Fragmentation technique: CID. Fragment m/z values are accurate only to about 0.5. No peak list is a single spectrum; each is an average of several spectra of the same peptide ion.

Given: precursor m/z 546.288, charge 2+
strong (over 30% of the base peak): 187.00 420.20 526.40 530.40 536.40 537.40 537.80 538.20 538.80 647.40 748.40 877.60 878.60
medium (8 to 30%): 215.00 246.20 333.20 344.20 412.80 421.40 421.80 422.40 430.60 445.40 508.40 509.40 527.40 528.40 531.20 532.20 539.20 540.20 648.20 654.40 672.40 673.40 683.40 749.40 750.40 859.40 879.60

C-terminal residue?
Arginine, written R.

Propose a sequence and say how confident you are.
TLETVQSSAR (confidence 0.99)

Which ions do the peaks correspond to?
246.20 y2; 333.20 y3; 420.20 y4; 647.40 y6; 748.40 y7; 877.60 y8; 344.20 b3; 445.40 b4; 672.40 b6; 654.40 b6-H2O; 537.40 precursor-H2O^2+; 749.40 y7 isotope; 878.60 y8 isotope